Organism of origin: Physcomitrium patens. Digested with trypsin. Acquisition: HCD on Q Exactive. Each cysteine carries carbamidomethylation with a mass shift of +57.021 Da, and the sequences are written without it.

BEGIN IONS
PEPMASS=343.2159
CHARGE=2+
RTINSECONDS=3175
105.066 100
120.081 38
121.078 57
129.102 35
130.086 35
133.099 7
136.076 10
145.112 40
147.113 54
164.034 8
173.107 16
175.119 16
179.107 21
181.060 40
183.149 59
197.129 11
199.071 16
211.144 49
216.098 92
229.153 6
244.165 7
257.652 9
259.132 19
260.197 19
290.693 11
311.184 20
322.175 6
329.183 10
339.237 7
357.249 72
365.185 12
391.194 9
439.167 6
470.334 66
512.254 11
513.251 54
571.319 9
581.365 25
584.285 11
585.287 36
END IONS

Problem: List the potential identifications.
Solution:
1. SAGIPLK [0.85]

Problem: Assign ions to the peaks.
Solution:
y1	147.113
y2	260.197
y3	357.249
y4	470.334
b3	216.098
b4	329.183
y1-H2O	129.102
y1-NH3	130.086
y3-H2O	339.237
y6-NH3	581.365

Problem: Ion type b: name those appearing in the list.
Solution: b3 and b4.

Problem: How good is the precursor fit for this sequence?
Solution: With a calculated m/z of 343.2158, the error comes to +0.3 ppm.